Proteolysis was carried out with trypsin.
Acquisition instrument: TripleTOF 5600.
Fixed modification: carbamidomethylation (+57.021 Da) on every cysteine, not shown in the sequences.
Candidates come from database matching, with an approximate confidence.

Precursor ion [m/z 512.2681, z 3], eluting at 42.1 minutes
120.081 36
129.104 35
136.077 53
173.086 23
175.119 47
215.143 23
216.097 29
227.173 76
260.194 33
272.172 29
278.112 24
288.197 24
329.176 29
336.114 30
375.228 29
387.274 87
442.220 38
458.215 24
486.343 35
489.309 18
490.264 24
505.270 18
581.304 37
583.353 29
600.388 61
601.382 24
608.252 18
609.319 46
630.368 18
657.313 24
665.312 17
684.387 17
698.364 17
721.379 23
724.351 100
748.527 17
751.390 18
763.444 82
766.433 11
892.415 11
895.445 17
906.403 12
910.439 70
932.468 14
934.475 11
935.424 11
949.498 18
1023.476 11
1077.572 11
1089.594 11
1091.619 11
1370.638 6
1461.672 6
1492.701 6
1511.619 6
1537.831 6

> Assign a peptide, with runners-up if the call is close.
SQLEQGEYNVVLR
Confidence: 0.99

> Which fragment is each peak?
175.119	y1
387.274	y3
486.343	y4
600.388	y5
763.444	y6
949.498	y8
1077.572	y9
216.097	b2
329.176	b3
935.424	b8
583.353	y5-NH3
932.468	y8-NH3
136.077	imm Y

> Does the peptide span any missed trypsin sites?
No missed cleavages.